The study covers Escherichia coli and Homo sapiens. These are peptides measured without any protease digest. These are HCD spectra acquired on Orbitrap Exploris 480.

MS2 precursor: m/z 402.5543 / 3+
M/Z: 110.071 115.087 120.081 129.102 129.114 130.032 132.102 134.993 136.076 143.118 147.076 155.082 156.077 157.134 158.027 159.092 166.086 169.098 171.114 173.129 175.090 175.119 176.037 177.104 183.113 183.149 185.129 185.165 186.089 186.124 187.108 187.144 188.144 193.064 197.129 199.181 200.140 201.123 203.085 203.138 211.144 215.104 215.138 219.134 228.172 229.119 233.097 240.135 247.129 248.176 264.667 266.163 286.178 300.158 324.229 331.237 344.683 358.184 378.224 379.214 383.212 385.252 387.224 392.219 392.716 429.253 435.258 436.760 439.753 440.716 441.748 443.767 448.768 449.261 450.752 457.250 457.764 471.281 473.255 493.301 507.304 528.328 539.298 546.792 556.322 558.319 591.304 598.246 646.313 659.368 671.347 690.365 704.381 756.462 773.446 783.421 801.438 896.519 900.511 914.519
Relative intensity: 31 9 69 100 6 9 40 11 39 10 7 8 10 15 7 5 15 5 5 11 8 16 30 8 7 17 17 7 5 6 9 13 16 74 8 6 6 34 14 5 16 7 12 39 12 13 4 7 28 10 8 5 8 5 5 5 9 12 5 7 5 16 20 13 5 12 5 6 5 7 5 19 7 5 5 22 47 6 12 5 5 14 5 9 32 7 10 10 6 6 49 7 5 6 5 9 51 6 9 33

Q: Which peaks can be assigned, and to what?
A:
193.064 → y2 +CA
266.163 → b2 +KH
591.304 → b5 +HST
344.683 → b6 2+ +P
801.438 → b7 +L
914.519 → b8 +I
457.764 → b8 2+
507.304 → b9 2+ +V
783.421 → b7-H2O
392.219 → b7-H2O 2+
392.716 → b7-NH3 2+
896.519 → b8-H2O
448.768 → b8-H2O 2+
773.446 → a7
324.229 → int PLI
429.253 → int LIVC
110.071 → H immonium

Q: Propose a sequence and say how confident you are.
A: KHHSTPLIVCA 0.99